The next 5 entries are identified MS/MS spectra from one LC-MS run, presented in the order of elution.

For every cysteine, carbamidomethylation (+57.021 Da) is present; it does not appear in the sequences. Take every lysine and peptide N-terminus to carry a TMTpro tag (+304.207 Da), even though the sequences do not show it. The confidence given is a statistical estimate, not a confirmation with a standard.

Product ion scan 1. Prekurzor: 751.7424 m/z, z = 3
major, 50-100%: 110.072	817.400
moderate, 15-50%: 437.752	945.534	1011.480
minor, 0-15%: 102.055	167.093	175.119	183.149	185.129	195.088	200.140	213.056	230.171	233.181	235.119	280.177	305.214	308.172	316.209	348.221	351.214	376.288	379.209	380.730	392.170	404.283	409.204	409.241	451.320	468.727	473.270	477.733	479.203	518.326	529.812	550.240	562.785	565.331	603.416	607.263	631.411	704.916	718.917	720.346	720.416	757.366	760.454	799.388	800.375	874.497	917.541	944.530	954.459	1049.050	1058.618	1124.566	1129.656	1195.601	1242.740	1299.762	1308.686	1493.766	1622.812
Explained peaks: 175.119: y1 +R, 392.170: y3 +GC, 479.203: y4 +S, 550.240: y5 +A, 607.263: y6 +G, 720.346: y7 +L, 817.400: y8 +P, 409.204: y8^2, 954.459: y9 +H, 477.733: y9^2, 1011.480: y10 +G, 1124.566: y11 +L, 562.785: y11^2, 1195.601: y12 +A, 1308.686: y13 +I, 1493.766: y16 +GGA, 1622.812: y17 +E, 404.283: b1 +V, 518.326: b2 +N, 631.411: b3 +I, 760.454: b4 +E, 874.497: b6 +GG, 945.534: b7 +A, 1058.618: b8 +I, 1129.656: b9 +A, 1242.740: b10 +L, 1299.762: b11 +G, 718.917: b12^2 +H, 799.388: y8-H2O, 800.375: y8-NH3, 468.727: y9-H2O^2, 376.288: a1, 603.416: a3, 917.541: a7, 167.093: internal GH-CO, 185.129: internal AI, 195.088: internal GH, 235.119: internal HP, 308.172: internal LGH, 379.209: internal ALGH, 102.055: imm(E), 110.072: imm(H), 305.214: tag ion
Peptide: VNIEGGAIALGHPLGASGCR (99%)
Cleavages seen: 17 of 19
From protein: Acetyl-CoA acetyltransferase, cytosolic (ACAT2, Q9BWD1)
Position in protein: 342-361

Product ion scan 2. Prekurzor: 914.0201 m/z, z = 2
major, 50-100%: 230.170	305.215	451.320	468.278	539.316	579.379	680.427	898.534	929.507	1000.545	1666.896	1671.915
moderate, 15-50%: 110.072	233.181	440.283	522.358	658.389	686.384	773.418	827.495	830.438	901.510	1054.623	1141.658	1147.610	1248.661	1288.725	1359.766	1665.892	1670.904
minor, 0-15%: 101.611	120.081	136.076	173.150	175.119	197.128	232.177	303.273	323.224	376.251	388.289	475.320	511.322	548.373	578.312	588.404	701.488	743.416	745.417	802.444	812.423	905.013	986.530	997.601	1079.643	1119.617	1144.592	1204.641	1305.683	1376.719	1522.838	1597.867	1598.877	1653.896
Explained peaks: 451.320: y1 +K, 522.358: y2 +A, 579.379: y3 +G, 680.427: y4 +T, 827.495: y5 +F, 898.534: y6 +A, 997.601: y7 +V, 1054.623: y8 +G, 1141.658: y9 +S, 1288.725: y10 +F, 1359.766: y11 +A, 468.278: b1 +Y, 539.316: b2 +A, 686.384: b3 +F, 773.418: b4 +S, 830.438: b5 +G, 929.507: b6 +V, 1000.545: b7 +A, 1147.610: b8 +F, 1248.661: b9 +T, 1305.683: b10 +G, 1376.719: b11 +A, 812.423: b5-H2O, 440.283: a1, 511.322: a2, 658.389: a3, 745.417: a4, 802.444: a5, 901.510: a6, 1119.617: a8, 905.013: precursor-H2O^2, 120.081: imm(F), 136.076: imm(Y), 305.215: tag ion
Peptide: YAFSGVAFTGAK (99%)
Cleavages seen: 11 of 11
From protein: Thymidylate kinase (DTYMK, P23919)
Position in protein: 98-109

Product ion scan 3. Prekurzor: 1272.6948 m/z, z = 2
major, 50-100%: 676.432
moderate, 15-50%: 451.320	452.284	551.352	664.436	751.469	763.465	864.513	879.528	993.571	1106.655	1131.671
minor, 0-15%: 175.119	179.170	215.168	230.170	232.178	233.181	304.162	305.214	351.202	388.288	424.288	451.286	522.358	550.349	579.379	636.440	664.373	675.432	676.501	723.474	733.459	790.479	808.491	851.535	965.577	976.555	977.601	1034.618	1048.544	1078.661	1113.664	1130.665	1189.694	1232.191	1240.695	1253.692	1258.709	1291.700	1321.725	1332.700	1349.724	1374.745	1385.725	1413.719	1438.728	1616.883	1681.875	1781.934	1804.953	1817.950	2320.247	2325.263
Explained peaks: 451.320: y1 +K, 522.358: y2 +A, 579.379: y3 +G, 676.432: y4 +P, 763.465: y5 +S, 864.513: y6 +T, 977.601: y7 +L, 1034.618: y8 +G, 1131.671: y9 +P, 1291.700: y10 +C, 1438.728: y11 +M(ox), 452.284: b1 +F, 551.352: b2 +V, 664.436: b3 +L, 751.469: b4 +S, 808.491: b5 +G, 879.528: b6 +A, 993.571: b7 +N, 1106.655: b8 +I, 1253.692: b9 +M(ox), 1413.719: b10 +C, 1781.934: b14, 1113.664: y9-H2O, 1374.745: y11-CH4SO, 733.459: b4-H2O, 790.479: b5-H2O, 1189.694: b9-CH4SO, 1349.724: b10-CH4SO, 1616.883: b13-CH4SO, 1804.953: b15-CH4SO, 424.288: a1, 636.440: a3, 723.474: a4, 851.535: a6, 965.577: a7, 1078.661: a8, 1385.725: a10, 1240.695: precursor-CH4SO^2, 305.214: tag ion
Peptide: FVLSGANIM(ox)CPGLTSPGAK (99%)
Cleavages seen: 18 of 18

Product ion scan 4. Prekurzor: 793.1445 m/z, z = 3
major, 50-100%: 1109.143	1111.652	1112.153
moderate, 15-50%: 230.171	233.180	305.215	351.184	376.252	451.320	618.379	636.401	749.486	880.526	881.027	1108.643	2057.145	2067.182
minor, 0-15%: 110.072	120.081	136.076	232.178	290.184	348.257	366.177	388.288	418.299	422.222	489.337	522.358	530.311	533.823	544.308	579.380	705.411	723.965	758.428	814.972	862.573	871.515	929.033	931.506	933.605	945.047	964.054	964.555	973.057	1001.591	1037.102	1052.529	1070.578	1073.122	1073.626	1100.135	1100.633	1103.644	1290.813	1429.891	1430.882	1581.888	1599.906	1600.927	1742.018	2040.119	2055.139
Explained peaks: 451.320: y1 +K, 522.358: y2 +A, 579.380: y3 +G, 636.401: y4 +G, 749.486: y5 +L, 862.573: y6 +I, 933.605: y7 +A, 1290.813: y10 +PFL, 723.965: y11^2 +R, 880.526: y14^2 +SPE, 945.047: y15^2 +E, 1001.591: y16^2 +L, 376.252: b1 +A, 489.337: b2 +L, 618.379: b3 +E, 705.411: b4 +S, 931.506: b6 +PE, 544.308: b7^2 +R, 758.428: b11^2, 814.972: b12^2 +I, 1742.018: b13 +L, 871.515: b13^2, 964.054: b16^2 +GGA, 1429.891: y11-NH3, 1070.578: b7-NH3, 348.257: a1, 120.081: imm(F), 305.215: tag ion, 881.027: y14^2+i, 964.555: b16^2+i, 1430.882: y11-NH3+i
Peptide: ALESPERPFLAILGGAK (99%)
Cleavages seen: 13 of 16
From protein: Phosphoglycerate kinase 1 (PGK1, P00558)
Position in protein: 200-216

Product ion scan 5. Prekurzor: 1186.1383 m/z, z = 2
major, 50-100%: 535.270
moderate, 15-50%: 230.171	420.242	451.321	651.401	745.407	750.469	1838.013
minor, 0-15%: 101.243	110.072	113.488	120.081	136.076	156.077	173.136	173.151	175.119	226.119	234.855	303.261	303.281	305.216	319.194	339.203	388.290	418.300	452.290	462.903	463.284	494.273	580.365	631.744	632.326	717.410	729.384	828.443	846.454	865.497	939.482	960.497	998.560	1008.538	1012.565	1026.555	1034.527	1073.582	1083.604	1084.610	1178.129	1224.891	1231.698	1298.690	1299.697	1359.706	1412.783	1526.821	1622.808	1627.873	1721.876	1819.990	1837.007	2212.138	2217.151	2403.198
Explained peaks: 451.321: y1 +K, 580.365: y2 +E, 651.401: y3 +A, 750.469: y4 +V, 865.497: y5 +D, 1012.565: y6 +F, 1083.604: y7 +A, 1298.690: y9 +NT, 1837.007: y14, 420.242: b1 +D, 535.270: b2 +D, 632.326: b3 +P, 745.407: b4 +L, 846.454: b5 +T, 960.497: b6 +N, 1073.582: b7 +L, 1359.706: b10 +NTA, 1819.990: y14-NH3, 828.443: b5-H2O, 717.410: a4, 120.081: imm(F), 305.216: tag ion, 1084.610: y7+i
Peptide: DDPLTNLNTAFDVAEK (99%)
Cleavages seen: 14 of 15
From protein: Alpha-actinin-1 (ACTN1, P12814)
Position in protein: 199-214

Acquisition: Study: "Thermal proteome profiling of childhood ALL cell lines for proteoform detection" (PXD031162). organism=Homo sapiens. Thermal proteome profiling of 20 childhood B cell precursor acute lymphoblastic leukemia cell lines was used to detect functional proteoform groups from peptide melting curves and to link proteoform thermal stability to drug sensitivity. Each TMTpro 16-plex set combines eight heating temperatures (41–63 °C) of two cell lines and was deeply fractionated by HiRIEF before LC-MS/MS. Peptides were produced with trypsin as the protease. Which instrument and fragmentation? Q Exactive HF and HCD.